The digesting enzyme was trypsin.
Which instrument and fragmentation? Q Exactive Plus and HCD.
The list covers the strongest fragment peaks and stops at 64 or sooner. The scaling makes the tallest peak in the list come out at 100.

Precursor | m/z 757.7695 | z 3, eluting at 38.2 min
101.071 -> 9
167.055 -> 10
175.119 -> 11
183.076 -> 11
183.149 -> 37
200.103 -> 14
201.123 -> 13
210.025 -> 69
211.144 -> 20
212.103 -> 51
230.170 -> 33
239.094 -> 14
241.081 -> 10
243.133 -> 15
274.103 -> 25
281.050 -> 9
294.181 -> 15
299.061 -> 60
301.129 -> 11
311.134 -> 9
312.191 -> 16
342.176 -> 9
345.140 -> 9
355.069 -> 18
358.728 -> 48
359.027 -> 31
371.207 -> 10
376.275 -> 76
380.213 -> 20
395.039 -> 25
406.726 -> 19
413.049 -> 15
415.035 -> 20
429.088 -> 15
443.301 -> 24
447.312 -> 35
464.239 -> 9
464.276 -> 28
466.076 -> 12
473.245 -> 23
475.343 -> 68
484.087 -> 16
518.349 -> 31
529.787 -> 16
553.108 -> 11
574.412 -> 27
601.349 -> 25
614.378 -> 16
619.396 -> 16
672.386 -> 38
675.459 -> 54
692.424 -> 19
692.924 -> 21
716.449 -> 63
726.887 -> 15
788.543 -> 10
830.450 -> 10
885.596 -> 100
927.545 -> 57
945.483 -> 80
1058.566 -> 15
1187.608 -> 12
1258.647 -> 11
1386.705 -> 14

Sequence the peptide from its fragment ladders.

Converting the precursor at m/z 757.7695 (3+) to neutral mass gives 2270.287 Da.

y ladder, starting at 19.018 for water plus a proton, read from the C-terminus:
y1 376.275: +357.257 = K(+229.16)
y2 475.343: +99.068 = V
y3 574.412: +99.069 = V
y4 675.459: +101.047 = T
y5 788.543: +113.084 = L/I
y6 885.596: +97.053 = P
How far from the last y ion to MH+? 1385.70 = a gap (residues unknown)

With a proton (1.007) as the starting point, the b ladder from the N-terminus reads:
b? 601.349: +600.342 = a gap (residues unknown)
b? 672.386: +71.037 = A
b? 830.450: +158.064 = a gap (could be A + S, or G + T, in either order)
b? 945.483: +115.033 = D
b? 1058.566: +113.083 = L/I
b? 1187.608: +129.042 = E
b? 1258.647: +71.039 = A
b? 1386.705: +128.058 = Q

These singly charged ions give only part of the sequence: <gap 600.342>A<gap 158.064>DLEAQPLTVVK(tmt). Any L could be I.

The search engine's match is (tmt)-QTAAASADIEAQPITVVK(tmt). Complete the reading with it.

- (tmt)-QTAA: calculated 600.343, observed 600.342
- SA: calculated 158.069, observed 158.064
The whole peptide comes to 2270.289 Da, against 2270.287 measured.

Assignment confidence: 0.99
Fragment annotation:
376.275,y1 +K(tmt)
475.343,y2 +V
574.412,y3 +V
675.459,y4 +T
788.543,y5 +I
885.596,y6 +P
443.301,y6^2
601.349,b4
672.386,b5 +A
830.450,b7 +SA
945.483,b8 +D
1058.566,b9 +I
1187.608,b10 +E
1258.647,b11 +A
1386.705,b12 +Q
274.103,int(SAD)
294.181,int(PIT-H2O)
312.191,int(PIT)
345.140,int(ASAD)
101.071,immonium Q
230.170,intact tag